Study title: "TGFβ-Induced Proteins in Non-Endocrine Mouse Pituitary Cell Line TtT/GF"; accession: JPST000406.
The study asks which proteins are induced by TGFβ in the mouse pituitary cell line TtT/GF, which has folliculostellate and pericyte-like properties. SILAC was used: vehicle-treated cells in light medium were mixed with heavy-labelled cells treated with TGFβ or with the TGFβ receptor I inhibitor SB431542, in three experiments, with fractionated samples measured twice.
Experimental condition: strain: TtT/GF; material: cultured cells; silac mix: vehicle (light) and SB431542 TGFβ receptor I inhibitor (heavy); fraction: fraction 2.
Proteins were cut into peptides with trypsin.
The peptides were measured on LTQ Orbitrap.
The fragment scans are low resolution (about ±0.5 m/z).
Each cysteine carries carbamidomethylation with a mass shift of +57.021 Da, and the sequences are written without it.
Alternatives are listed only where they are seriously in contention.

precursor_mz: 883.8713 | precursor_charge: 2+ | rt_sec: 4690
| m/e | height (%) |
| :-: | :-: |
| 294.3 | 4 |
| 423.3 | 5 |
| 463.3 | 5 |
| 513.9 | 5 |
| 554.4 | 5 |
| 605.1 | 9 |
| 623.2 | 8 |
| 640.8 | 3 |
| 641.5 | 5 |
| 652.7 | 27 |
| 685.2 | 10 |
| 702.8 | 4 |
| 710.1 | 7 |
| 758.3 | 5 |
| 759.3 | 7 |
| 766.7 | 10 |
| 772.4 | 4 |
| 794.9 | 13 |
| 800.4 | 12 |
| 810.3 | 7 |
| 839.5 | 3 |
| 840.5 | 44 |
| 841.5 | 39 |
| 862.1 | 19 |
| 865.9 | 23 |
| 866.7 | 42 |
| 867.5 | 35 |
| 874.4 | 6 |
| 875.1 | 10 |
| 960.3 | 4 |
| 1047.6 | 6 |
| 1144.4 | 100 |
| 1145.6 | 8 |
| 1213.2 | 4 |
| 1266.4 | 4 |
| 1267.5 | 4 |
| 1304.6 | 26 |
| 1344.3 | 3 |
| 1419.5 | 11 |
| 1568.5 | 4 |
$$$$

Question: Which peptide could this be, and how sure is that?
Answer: FSLDCPSCDMMELR[Label:13C(6)]
ID confidence: 99%

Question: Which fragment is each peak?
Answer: 294.3 y2, 423.3 y3, 463.3 b4, 554.4 y4, 605.1 b5-H2O, 623.2 b5, 652.7 y10^2, 685.2 y5, 766.7 y12^2, 800.4 y6, 810.3 y13^2, 875.1 prec-H2O^2, 960.3 y7, 1047.6 y8, 1144.4 y9, 1145.6 y9 iso1, 1213.2 b10, 1304.6 y10, 1344.3 b11, 1419.5 y11, 1568.5 b13-H2O

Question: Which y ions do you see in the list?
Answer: y2, y3, y4, y5, y6, y7, y8, y9, y10, y11, y12 and y13.

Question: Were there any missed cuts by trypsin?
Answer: It has none.

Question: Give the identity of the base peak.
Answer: Peak m/z 1144.4 -> y9: the last 9 residues (PSCDMMELR), charge 1+.

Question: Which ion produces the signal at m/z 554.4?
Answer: That peak, m/z 554.4, is y4: the last 4 residues (MELR), charge 1+.